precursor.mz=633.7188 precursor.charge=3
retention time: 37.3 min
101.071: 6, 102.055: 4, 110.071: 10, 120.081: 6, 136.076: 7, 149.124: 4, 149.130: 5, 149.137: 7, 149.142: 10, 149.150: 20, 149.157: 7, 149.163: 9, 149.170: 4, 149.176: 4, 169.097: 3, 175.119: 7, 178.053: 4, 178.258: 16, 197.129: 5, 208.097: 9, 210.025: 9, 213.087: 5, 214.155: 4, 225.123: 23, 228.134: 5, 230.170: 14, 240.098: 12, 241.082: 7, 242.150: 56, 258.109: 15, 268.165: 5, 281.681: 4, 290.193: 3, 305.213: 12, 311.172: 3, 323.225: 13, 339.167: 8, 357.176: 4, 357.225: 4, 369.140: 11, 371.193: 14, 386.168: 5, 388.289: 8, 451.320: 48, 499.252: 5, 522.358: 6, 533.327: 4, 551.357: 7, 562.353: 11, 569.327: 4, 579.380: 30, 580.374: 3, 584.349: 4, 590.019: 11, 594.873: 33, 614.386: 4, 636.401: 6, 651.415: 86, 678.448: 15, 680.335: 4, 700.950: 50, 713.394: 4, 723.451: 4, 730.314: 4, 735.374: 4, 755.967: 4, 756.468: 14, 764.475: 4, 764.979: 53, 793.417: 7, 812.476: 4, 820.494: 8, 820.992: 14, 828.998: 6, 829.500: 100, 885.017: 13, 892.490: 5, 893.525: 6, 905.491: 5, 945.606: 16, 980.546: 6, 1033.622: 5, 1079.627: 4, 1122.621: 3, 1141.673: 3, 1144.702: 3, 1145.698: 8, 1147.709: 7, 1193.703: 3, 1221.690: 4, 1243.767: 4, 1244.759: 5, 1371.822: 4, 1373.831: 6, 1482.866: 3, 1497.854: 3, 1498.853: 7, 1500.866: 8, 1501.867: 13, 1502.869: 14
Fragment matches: 451.320: y1 | 579.380: y2 | 290.193: y2(2+) | 678.448: y3 | 945.606: y6 | 551.357: y7(2+) | 594.873: y8(2+) | 651.415: y9(2+) | 700.950: y10(2+) | 764.979: y11(2+) | 829.500: y12(2+) | 893.525: y13(2+) | 242.150: b2 | 371.193: b3 | 499.252: b4 | 1122.621: b10 | 1221.690: b11 | 562.353: y2-17 | 281.681: y2-17(2+) | 755.967: y11-18(2+) | 756.468: y11-17(2+) | 820.494: y12-18(2+) | 820.992: y12-17(2+) | 885.017: y13-17(2+) | 225.123: b2-17 | 214.155: a2 | 1193.703: a11 | 169.097: internal-PA | 228.134: internal-QV | 240.098: internal-QE-18 | 258.109: internal-QE | 268.165: internal-PAV | 339.167: internal-EQV-18 | 357.176: internal-EQV | 357.225: internal-LSR | 386.168: internal-QEQ | 101.071: imm(Q) | 102.055: imm(E) | 305.213: whole tag
Candidate: LQEQVLSRPAVVQK(+304.21) [almost certain, 99%]
PTMs: a TMTpro tag on K14
Mass error: +3.8 ppm
Explained intensity: 64%
Backbone bonds with an ion: 12 of 13
From protein: Large ribosomal subunit protein bL28m (Mrpl28, Q9D1B9)
Organism: Mus musculus
Stretches of unproven order: P9-A10

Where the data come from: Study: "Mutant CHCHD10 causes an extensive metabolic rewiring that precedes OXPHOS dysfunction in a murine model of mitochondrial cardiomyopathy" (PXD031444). Organism: Mus musculus. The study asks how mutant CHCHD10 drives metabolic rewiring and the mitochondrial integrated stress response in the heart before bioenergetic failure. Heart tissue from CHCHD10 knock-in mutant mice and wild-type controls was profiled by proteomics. Recorded for this sample: material: heart. The proteins were cleaved with trypsin. The peptide ions were fragmented by HCD; the mass spectrometer was Orbitrap Fusion Lumos.